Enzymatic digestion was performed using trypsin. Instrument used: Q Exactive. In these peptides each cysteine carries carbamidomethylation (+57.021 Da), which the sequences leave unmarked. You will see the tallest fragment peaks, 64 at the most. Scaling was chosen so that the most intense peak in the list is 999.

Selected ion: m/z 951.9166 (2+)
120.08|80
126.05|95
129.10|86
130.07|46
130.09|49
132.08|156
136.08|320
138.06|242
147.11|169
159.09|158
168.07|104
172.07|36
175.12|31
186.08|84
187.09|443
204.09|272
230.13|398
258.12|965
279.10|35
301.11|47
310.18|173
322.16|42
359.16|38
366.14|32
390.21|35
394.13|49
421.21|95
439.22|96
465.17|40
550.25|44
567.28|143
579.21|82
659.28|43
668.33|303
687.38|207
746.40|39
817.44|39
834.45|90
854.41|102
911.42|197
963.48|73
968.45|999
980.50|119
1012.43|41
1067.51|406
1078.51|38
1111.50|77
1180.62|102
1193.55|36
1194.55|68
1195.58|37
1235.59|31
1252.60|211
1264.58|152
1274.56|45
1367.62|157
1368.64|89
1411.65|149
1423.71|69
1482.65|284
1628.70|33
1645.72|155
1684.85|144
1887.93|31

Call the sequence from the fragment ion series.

The uncharged mass of the precursor at m/z 951.9166 (2+) is 1901.819 Da.

y fragments, read from the C-terminus, starting with one water and one proton (19.018):
y1 147.11: +128.09 = K
y2 310.18: +163.07 = Y
y3 439.22: +129.04 = E
y4 567.28: +128.06 = Q
y5 668.33: +101.05 = T
y6 854.41: +186.08 = W
y7 911.42: +57.01 = G
y8 968.45: +57.03 = G
y9 1067.51: +99.06 = V
y10 1195.58: +128.07 = Q
y11 1252.60: +57.02 = G
y12 1367.62: +115.02 = D
y13 1482.65: +115.03 = D
y14 1645.72: +163.07 = Y
The whole peptide (MH+) lies 257.11 above the last y ion, matching possibly A + W, or E + Q

So far the sequence reads <257.11>YDDGQVGGWTQEYK, with masses in place of the unread parts.

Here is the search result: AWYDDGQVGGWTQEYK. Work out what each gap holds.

257.11 = AW (calculated 257.116)
Calculated mass 1901.822 Da; observed 1901.819 Da.

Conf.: 0.99
Peaks accounted for: 968.45 -> y8; 258.12 -> b2; 1067.51 -> y9; 230.13 -> a2; 136.08 -> imm Y; 668.33 -> y5; 1482.65 -> y13; 1252.60 -> y11; 911.42 -> y7; 310.18 -> y2; 147.11 -> y1; 159.09 -> imm W; 1367.62 -> y12; 1645.72 -> y14; 567.28 -> y4; 854.41 -> y6; 439.22 -> y3; 421.21 -> y3-H2O; 129.10 -> y1-H2O; 130.09 -> y1-NH3; 394.13 -> int. YDD; 301.11 -> int. DGQ; 550.25 -> y4-NH3; 465.17 -> int. WYD; 359.16 -> int. TQE; 1195.58 -> y10; 279.10 -> int. YD; 1628.70 -> y14-NH3